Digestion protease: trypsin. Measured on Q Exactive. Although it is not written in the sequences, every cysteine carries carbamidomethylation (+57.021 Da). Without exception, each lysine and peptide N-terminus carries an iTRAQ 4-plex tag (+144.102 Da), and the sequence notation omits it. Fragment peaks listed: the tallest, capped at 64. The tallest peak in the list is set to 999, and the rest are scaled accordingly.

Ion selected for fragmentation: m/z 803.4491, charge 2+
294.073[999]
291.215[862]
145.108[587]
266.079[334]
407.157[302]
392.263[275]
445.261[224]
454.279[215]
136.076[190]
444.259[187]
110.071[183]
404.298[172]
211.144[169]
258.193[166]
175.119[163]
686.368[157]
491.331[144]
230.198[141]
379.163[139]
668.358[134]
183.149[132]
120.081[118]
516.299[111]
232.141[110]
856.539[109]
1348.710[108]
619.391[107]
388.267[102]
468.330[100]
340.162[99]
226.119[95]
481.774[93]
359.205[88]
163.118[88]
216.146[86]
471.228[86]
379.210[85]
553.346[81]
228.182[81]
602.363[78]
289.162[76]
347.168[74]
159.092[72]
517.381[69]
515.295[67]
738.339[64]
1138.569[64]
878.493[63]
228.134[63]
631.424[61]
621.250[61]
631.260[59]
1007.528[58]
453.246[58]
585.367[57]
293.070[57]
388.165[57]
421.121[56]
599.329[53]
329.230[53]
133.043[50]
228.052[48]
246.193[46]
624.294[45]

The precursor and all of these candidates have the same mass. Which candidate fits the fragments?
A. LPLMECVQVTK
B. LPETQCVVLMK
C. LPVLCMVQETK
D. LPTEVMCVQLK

Candidate A, LPLMECVQVTK.

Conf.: 99%
Fragment matches: 133.043 is immonium C(cam); 145.108 is tag ion; 230.198 is a1; 258.193 is b1; 291.215 is y1; 388.165 is CVQ internal; 392.263 is y2; 421.121 is MEC internal; 468.330 is b3; 471.228 is PLME internal; 491.331 is y3; 602.363 is y4-NH3; 619.391 is y4; 631.260 is PLMEC internal; 878.493 is y6; 1007.528 is y7; 1138.569 is y8; 1348.710 is y10